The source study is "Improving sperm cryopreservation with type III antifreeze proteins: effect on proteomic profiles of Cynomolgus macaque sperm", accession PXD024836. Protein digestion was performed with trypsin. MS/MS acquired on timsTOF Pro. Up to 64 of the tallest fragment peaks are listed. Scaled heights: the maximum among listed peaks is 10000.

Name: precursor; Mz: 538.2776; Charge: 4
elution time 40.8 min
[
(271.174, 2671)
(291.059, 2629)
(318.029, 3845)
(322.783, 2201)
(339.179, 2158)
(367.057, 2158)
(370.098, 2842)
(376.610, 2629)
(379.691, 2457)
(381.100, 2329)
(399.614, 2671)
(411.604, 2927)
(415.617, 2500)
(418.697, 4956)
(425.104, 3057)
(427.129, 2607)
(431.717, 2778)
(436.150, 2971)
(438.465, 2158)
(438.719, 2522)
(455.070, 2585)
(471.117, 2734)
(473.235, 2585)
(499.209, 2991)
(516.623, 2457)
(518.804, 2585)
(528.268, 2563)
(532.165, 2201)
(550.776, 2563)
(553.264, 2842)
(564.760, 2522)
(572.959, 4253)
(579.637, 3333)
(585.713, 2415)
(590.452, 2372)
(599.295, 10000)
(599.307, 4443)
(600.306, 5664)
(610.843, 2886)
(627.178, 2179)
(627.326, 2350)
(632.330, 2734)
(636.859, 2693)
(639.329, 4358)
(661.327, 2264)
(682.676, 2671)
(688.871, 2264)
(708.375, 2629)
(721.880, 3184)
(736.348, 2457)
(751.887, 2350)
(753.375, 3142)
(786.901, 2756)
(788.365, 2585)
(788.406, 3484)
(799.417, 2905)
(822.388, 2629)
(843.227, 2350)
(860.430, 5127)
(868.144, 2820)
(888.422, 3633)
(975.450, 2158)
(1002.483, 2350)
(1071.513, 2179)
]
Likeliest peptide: SNLTHSLSLPWRPSTYYK
Match probability: 40%
Peak identities:
[
(271.174, 2671) "n/a"
(291.059, 2629) "n/a"
(318.029, 3845) "n/a"
(322.783, 2201) "n/a"
(339.179, 2158) "n/a"
(367.057, 2158) "n/a"
(370.098, 2842) "n/a"
(376.610, 2629) "n/a"
(379.691, 2457) "y6 2+"
(381.100, 2329) "n/a"
(399.614, 2671) "n/a"
(411.604, 2927) "n/a"
(415.617, 2500) "n/a"
(418.697, 4956) "n/a"
(425.104, 3057) "n/a"
(427.129, 2607) "n/a"
(431.717, 2778) "n/a"
(436.150, 2971) "n/a"
(438.465, 2158) "n/a"
(438.719, 2522) "n/a"
(455.070, 2585) "n/a"
(471.117, 2734) "n/a"
(473.235, 2585) "y3"
(499.209, 2991) "n/a"
(516.623, 2457) "n/a"
(518.804, 2585) "n/a"
(528.268, 2563) "n/a"
(532.165, 2201) "n/a"
(550.776, 2563) "y8 2+"
(553.264, 2842) "b5"
(564.760, 2522) "n/a"
(572.959, 4253) "n/a"
(579.637, 3333) "n/a"
(585.713, 2415) "n/a"
(590.452, 2372) "n/a"
(599.295, 10000) "n/a"
(599.307, 4443) "y9 2+"
(600.306, 5664) "n/a"
(610.843, 2886) "n/a"
(627.178, 2179) "n/a"
(627.326, 2350) "n/a"
(632.330, 2734) "n/a"
(636.859, 2693) "n/a"
(639.329, 4358) "n/a"
(661.327, 2264) "y5"
(682.676, 2671) "n/a"
(688.871, 2264) "n/a"
(708.375, 2629) "n/a"
(721.880, 3184) "n/a"
(736.348, 2457) "b7-NH3"
(751.887, 2350) "n/a"
(753.375, 3142) "b7"
(786.901, 2756) "n/a"
(788.365, 2585) "n/a"
(788.406, 3484) "n/a"
(799.417, 2905) "y13 2+"
(822.388, 2629) "n/a"
(843.227, 2350) "n/a"
(860.430, 5127) "n/a"
(868.144, 2820) "n/a"
(888.422, 3633) "n/a"
(975.450, 2158) "n/a"
(1002.483, 2350) "b17 2+"
(1071.513, 2179) "n/a"
]